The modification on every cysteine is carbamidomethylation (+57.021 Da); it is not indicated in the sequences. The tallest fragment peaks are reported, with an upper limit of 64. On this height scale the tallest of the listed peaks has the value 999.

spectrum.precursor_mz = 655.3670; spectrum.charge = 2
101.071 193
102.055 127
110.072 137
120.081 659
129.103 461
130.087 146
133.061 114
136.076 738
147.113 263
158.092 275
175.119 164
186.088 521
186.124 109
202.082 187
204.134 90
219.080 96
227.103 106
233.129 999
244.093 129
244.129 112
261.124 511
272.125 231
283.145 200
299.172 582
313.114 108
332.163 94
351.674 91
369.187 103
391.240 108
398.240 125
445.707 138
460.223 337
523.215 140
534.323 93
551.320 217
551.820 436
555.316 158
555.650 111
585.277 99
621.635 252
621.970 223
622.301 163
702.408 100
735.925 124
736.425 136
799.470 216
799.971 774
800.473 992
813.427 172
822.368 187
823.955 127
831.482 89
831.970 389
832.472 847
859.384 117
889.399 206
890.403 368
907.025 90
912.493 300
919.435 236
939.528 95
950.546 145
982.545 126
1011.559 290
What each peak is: H immonium (110.072); F immonium (120.081); y1-H2O+ (129.103); y1-NH3+ (130.087); y1+ (147.113); a2+ (158.092); b2+ (186.088); b3+ (299.172); b4+ (398.240); y7+ (813.427); y8+ (912.493); y9+ (1011.559)
Possible sequences:
* NAIVVVDAHPFK	0.99
PTMs: none
Molecular formula: C61H96N16O16
Bonds covered: 5 of 11
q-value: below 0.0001
From protein: 40S ribosomal protein S8 (Esi_0108_0022, D7FHG3)
Location: 99-110
Measured neutral mass: 1308.719 Da

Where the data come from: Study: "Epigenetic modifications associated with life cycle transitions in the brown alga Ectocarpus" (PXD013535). organism=Ectocarpus siliculosus. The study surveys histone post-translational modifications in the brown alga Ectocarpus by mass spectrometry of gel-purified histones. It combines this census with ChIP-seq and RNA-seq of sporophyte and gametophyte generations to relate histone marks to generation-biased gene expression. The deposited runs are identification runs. Recorded for this sample: strain: Ec32; material: histones from isolated nuclei; extract: acid-extracted histones, SDS-PAGE gel band, protease digest. Proteolytic enzyme: trypsin. Run on Q Exactive HF-X, fragmented with HCD.